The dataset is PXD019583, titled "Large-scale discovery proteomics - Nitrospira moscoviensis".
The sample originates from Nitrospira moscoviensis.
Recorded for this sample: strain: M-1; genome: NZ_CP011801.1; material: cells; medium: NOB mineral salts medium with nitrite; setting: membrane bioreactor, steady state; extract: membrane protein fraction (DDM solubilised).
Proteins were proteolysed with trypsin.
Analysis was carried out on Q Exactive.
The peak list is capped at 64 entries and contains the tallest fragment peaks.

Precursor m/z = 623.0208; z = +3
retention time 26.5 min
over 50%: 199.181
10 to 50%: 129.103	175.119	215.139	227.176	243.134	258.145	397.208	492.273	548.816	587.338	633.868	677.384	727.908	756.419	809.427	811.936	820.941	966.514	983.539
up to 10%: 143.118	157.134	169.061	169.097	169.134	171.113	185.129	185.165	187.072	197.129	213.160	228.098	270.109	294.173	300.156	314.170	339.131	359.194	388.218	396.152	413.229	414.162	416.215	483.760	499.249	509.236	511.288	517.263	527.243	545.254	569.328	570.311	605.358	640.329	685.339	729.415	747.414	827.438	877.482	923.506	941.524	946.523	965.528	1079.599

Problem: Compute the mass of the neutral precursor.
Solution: 1866.041 Da. Working: subtract the proton mass 1.00728 from the m/z, then multiply by 3.

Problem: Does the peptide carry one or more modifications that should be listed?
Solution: No reportable modification.

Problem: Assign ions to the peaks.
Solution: 175.119 [y1 +R]; 587.338 [y5]; 294.173 [y5 2+]; 983.539 [y9]; 492.273 [y9 2+]; 548.816 [y10 2+ +I]; 605.358 [y11 2+ +I]; 633.868 [y12 2+ +G]; 677.384 [y13 2+ +S]; 727.908 [y14 2+ +T]; 756.419 [y15 2+ +G]; 820.941 [y16 2+ +E]; 877.482 [y17 2+ +L]; 227.176 [b2 +LL]; 570.311 [y5-NH3]; 685.339 [y6-NH3]; 965.528 [y9-H2O]; 966.514 [y9-NH3]; 483.760 [y9-NH3 2+]; 1079.599 [y10-NH3]; 747.414 [y15-H2O 2+]; 811.936 [y16-H2O 2+]; 640.329 [b7-H2O]; 199.181 [a2]; 143.118 [GI-CO internal]; 157.134 [AI-CO internal]; 169.061 [EG-H2O internal]; 169.097 [PA internal]; 171.113 [GI internal]; 185.129 [AI internal]; 187.072 [EG internal]; 215.139 [LE-CO internal]; 243.134 [LE internal]; 258.145 [SGI internal]; 300.156 [LEG internal]; 359.194 [TSGI internal]; 397.208 [PAID internal]; 413.229 [QAGR internal]

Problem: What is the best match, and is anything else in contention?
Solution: LLEGTSGIIPAIDQAGRR
Est. probability: 0.99

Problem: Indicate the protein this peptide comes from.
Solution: Transporter (NITMOv2_1616, A0A0K2GAS0), residues 63 to 80.

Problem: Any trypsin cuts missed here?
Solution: No cut occurred after R17, so the count is 1.